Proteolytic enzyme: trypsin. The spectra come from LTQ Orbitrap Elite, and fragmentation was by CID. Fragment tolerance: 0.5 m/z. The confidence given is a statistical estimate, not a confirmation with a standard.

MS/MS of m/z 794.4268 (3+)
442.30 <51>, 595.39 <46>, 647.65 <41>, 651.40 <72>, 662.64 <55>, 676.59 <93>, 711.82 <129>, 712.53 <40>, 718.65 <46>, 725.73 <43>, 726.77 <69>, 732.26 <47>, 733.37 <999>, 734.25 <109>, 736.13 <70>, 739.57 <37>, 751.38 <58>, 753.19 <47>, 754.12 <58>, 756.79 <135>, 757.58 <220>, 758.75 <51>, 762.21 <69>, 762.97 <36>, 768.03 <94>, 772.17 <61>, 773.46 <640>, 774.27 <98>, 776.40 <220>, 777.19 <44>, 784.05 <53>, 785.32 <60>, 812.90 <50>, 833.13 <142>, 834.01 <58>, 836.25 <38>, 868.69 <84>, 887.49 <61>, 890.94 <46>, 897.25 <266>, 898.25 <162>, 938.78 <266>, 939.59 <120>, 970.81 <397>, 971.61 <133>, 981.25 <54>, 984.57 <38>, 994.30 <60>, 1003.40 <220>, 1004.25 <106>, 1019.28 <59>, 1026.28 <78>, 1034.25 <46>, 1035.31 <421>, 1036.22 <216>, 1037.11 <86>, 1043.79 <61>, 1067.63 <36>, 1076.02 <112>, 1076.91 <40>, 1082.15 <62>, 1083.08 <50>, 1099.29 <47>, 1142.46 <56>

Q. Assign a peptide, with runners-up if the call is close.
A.
- IAKEM(ox)GALTVGVVTRPFSFEGR 0.99

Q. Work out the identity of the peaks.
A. 733.37 y20+++ | 1035.31 y19++ | 970.81 y18++ | 897.25 y17++ | 776.40 y14++ | 833.13 y15++ | 756.79 y21+++ | 1076.02 b20++ | 676.59 y12++ | 868.69 y16++ | 772.17 b15++ | 442.30 b4 | 1099.29 y20++ | 595.39 y5

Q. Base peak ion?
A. m/z 733.37 is assigned as y20+++, that is, the last 20 residues (KEMGALTVGVVTRPFSFEGR), charge 3+.

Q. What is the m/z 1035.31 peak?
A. The peak at m/z 1035.31 is y19++: the last 19 residues (EMGALTVGVVTRPFSFEGR), charge 2+.